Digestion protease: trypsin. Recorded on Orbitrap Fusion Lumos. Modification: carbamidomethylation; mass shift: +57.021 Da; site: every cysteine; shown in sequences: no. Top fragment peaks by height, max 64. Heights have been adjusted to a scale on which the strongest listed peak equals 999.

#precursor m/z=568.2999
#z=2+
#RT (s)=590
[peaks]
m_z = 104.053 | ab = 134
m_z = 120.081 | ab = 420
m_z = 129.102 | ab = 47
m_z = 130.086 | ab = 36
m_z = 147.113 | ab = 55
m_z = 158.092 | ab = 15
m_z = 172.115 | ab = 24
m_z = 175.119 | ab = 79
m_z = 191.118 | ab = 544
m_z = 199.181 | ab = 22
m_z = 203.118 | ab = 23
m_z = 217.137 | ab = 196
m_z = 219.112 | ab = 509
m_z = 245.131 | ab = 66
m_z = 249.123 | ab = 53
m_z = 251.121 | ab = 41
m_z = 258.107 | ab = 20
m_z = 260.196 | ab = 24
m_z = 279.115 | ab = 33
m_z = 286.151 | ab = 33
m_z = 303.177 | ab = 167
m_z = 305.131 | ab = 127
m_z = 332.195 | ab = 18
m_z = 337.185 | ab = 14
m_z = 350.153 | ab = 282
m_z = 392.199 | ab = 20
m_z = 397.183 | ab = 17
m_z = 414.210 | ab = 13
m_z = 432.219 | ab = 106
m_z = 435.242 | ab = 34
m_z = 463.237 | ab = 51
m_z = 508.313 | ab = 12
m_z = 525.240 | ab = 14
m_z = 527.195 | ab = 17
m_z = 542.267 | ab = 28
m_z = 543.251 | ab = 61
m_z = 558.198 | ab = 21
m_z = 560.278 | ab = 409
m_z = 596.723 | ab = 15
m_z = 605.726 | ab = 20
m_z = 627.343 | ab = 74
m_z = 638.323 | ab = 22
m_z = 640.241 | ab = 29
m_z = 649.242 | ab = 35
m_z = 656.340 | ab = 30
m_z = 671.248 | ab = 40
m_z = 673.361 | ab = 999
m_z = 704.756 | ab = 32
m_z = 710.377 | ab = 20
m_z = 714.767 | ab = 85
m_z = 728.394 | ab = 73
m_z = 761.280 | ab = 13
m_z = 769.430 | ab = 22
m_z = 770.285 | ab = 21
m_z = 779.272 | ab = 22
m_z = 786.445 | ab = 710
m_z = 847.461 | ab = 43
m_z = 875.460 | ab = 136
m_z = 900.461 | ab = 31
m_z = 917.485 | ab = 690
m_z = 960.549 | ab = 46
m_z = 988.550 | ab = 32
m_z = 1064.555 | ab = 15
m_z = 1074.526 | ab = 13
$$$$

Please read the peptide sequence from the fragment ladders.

From precursor m/z 568.2999 and charge 2+, the neutral mass comes to 1134.585 Da.

y series, read from the C-terminus, starting from water plus a proton (19.018):
y1 175.119: +156.101 = R
y2 303.177: +128.058 = Q
y3 432.219: +129.042 = E
y4 560.278: +128.059 = Q
y5 673.361: +113.083 = L/I
y6 786.445: +113.084 = L/I
y7 917.485: +131.040 = M
y8 1064.555: +147.070 = F
MH+ exceeds the last y ion by 71.04, corresponding to A

b series, N-terminal end first, starting from the mass of a proton (1.007):
b2 219.112: +218.105 = a mass that would fit A + F
b3 350.153: +131.041 = M
b4 463.237: +113.084 = L/I

The peptide in the match is AFMIIQEQR, at 1134.586 Da by calculation. Note that the steps do not separate L from I.

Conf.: high, 99%
Interpreted peaks:
m/z 175.12: y1 +R
m/z 303.18: y2 +Q
m/z 432.22: y3 +E
m/z 560.28: y4 +Q
m/z 673.36: y5 +I
m/z 337.19: y5++
m/z 786.45: y6 +I
m/z 917.49: y7 +M
m/z 1064.56: y8 +F
m/z 219.11: b2 +AF
m/z 350.15: b3 +M
m/z 463.24: b4 +I
m/z 158.09: y1-NH3
m/z 286.15: y2-NH3
m/z 414.21: y3-H2O
m/z 542.27: y4-H2O
m/z 543.25: y4-NH3
m/z 656.34: y5-NH3
m/z 900.46: y7-NH3
m/z 191.12: a2
m/z 435.24: a4
m/z 217.14: internal MI-CO
m/z 245.13: internal MI
m/z 251.12: internal FM-CO
m/z 258.11: internal QE
m/z 279.12: internal FM
m/z 392.20: internal FMI
m/z 104.05: imm(M)
m/z 120.08: imm(F)